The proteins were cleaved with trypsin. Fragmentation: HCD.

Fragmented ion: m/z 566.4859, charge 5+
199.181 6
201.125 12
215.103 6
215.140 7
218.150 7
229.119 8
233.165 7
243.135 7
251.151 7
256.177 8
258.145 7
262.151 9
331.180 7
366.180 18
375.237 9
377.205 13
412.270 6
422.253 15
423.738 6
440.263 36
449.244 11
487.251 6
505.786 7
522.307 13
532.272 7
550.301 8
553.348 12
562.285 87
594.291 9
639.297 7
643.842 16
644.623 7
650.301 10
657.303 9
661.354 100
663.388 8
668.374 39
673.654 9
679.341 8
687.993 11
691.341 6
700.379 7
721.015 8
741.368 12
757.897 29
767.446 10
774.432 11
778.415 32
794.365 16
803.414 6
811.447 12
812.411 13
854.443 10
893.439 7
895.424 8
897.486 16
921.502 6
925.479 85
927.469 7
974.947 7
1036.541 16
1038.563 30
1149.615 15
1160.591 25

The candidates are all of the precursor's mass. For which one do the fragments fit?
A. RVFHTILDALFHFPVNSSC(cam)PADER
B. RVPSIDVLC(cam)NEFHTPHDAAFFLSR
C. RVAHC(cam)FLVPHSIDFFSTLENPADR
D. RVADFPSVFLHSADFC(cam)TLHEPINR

Which one? B, RVPSIDVLC(cam)NEFHTPHDAAFFLSR.

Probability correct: 99%
Interpreted peaks: b2 at 256.177; y2 at 262.151; y3 at 375.237; a4 at 412.270; b4-18 at 422.253; b4 at 440.263; y4 at 522.307; y9(2+) at 532.272; b5 at 553.348; y16(3+) at 650.301; b6 at 668.374; y17(3+) at 687.993; y12-17(2+) at 691.341; y18(3+) at 721.015; b7 at 767.446; y7 at 811.447; y16(2+) at 974.947; y10 at 1160.591